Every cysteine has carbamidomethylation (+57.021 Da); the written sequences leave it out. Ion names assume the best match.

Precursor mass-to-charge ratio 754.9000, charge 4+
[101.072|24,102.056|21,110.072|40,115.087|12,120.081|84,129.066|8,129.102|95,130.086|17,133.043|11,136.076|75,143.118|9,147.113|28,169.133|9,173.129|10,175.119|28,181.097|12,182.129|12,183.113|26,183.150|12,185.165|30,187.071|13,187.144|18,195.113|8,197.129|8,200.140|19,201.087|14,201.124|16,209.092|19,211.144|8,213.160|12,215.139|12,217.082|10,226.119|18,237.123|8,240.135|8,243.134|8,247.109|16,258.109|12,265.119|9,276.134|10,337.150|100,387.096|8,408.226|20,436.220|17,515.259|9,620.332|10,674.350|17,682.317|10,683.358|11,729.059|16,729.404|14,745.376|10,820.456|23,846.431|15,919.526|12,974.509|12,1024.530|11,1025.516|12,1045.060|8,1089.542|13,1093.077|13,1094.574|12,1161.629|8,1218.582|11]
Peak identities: 147.113 y1 +K; 620.332 y5; 820.456 y7 +SL; 919.526 y8 +V; 1161.629 y10 +NQ; 1093.077 y19++; 729.059 y19+++; 1025.516 b9; 129.102 y1-H2O; 130.086 y1-NH3; 209.092 b2-H2O; 337.150 b3-H2O; 436.220 b4-H2O; 1089.542 b19-H2O++; 102.056 a1; 682.317 int PPSRDE; 101.072 imm. Q; 133.043 imm. C(cam); 136.076 imm. Y
Proposed sequence: EPQVYTLPPSRDELTKNQVSLTCLVK with an M+1 precursor - probable
Mods: only the fixed ones
Calculated mass: 3014.5747 Da
Cleavages seen: 7 of 25

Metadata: The origin of the sample is Homo sapiens. Sample details: material: peripheral blood mononuclear cells; treatment: inflammatory stimulation; extract: nuclear proteins; method: Q Exactive LC-MS/MS. The digesting enzyme was trypsin. Which fragmentation method? HCD.